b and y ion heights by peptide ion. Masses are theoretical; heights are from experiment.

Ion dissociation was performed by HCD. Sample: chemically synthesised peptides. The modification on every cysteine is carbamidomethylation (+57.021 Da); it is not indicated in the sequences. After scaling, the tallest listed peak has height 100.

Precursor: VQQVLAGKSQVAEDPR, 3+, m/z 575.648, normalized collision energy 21
228.134: 45% "b2" | 272.172: 100% "y2" | 356.193: 19% "b3" | 455.261: 17% "b4" | 456.269: 4% "b9 2+" | 516.241: 4% "y4" |
520.298: 4% "b10 2+" | 543.781: 15% "y10 2+" | 568.345: 11% "b5" | 569.833: 9% "b11 2+" | 579.299: 21% "y11 2+" | 587.278: 15% "y5" |
605.351: 4% "b12 2+" | 635.841: 43% "y12 2+" | 639.382: 9% "b6" | 669.872: 2% "b13 2+" | 685.375: 32% "y13 2+" | 727.386: 26% "b14 2+" |
749.405: 89% "y14 2+" | 1039.589: 2% "b10"

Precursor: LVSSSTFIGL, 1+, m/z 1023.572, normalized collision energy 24
300.192: 1% "b3" | 302.207: 3% "y3" | 387.224: 2% "b4" | 449.276: 3% "y4" | 550.324: 8% "y5" | 575.304: 15% "b6" |
637.356: 5% "y6" | 722.372: 71% "b7" | 724.388: 6% "y7" | 811.420: 16% "y8" | 835.456: 100% "b8" | 892.477: 23% "b9"

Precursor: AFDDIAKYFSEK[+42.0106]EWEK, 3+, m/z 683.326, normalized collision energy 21
147.113: 2% "y1" | 219.113: 15% "b2" | 334.140: 5% "b3" | 449.167: 5% "b4" | 489.232: 2% "y7 2+" | 536.261: 2% "b9 2+" |
579.777: 1% "b10 2+" | 591.277: 2% "y4" | 708.346: 2% "y10 2+" | 743.864: 22% "y11 2+" | 761.383: 5% "y5" | 800.406: 12% "y12 2+" |
857.920: 16% "y13 2+" | 890.425: 2% "y6" | 915.433: 100% "y14 2+" | 924.446: 4% "b8" | 951.433: 5% "b15 2+" | 977.457: 10% "y7" |
988.967: 2% "y15 2+" | 1071.515: 2% "b9"

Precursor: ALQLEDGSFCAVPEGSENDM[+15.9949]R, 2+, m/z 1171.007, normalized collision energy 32
175.119: 4% "y1" | 185.128: 7% "b2" | 313.187: 23% "b3" | 322.154: 17% "y2" | 426.271: 4% "b4" | 551.224: 5% "y4" |
555.314: 4% "b5" | 727.362: 3% "b7" | 814.394: 3% "b8" | 824.320: 10% "y7" | 1050.416: 100% "y9" | 1121.493: 4% "b10" |
1149.484: 11% "y10" | 1192.530: 3% "b11" | 1220.521: 6% "y11" | 1380.552: 8% "y12" | 1527.620: 4% "y13" | 1671.674: 2% "y15"

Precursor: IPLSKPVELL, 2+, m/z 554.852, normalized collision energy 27
132.102: 4% "y1" | 211.144: 11% "b2" | 245.186: 9% "y2" | 324.228: 2% "b3" | 432.763: 11% "b8 2+" | 489.305: 12% "b9 2+" |
498.310: 100% "y9 2+" | 539.355: 2% "b5" | 570.350: 4% "y5" | 698.445: 2% "y6" | 735.476: 2% "b7" | 785.477: 14% "y7" |
864.519: 11% "b8" | 898.561: 19% "y8" | 977.603: 3% "b9" | 995.614: 13% "y9"

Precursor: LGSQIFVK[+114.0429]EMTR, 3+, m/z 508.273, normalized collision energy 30
171.113: 25% "b2" | 175.119: 23% "y1" | 258.145: 6% "b3" | 276.167: 23% "y2" | 386.203: 38% "b4" | 389.697: 39% "y5 2+" |
407.207: 44% "y3" | 439.232: 22% "y6 2+" | 499.287: 23% "b5" | 512.766: 27% "y7 2+" | 536.250: 99% "y4" | 569.308: 11% "y8 2+" |
624.326: 9% "b10 2+" | 633.337: 6% "y9 2+" | 646.356: 10% "b6" | 676.853: 16% "y10 2+" | 705.364: 24% "y11 2+" | 745.424: 6% "b7" |
778.388: 100% "y5" | 877.456: 56% "y6" | 1024.524: 76% "y7" | 1137.609: 20% "y8"

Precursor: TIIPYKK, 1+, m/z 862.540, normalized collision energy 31
215.139: 5% "b2" | 275.208: 6% "y2" | 328.223: 2% "b3" | 425.276: 2% "b4" | 438.271: 1% "y3" | 535.324: 100% "y4" |
588.339: 2% "b5" | 648.408: 12% "y5" | 716.434: 2% "b6"

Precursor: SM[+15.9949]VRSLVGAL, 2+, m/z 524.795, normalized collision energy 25
132.102: 73% "y1" | 203.139: 32% "y2" | 235.075: 9% "b2" | 260.160: 37% "y3" | 334.143: 2% "b3" | 345.684: 5% "b6 2+" |
359.229: 10% "y4" | 395.218: 9% "b7 2+" | 423.729: 59% "b8 2+" | 459.247: 75% "b9 2+" | 490.244: 4% "b4" | 577.276: 2% "b5" |
690.360: 27% "b6" | 715.446: 6% "y7" | 789.429: 100% "b7" | 814.515: 15% "y8" | 846.450: 65% "b8" | 917.487: 89% "b9"

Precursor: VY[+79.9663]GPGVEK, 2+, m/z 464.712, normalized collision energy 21
147.113: 16% "y1" | 276.155: 12% "y2" | 343.105: 66% "b2" | 400.127: 9% "b3" | 415.178: 2% "y7 2+" | 432.245: 1% "y4" |
529.298: 12% "y5" | 554.201: 6% "b5" | 586.320: 100% "y6" | 653.269: 13% "b6" | 782.312: 11% "b7" | 829.349: 72% "y7"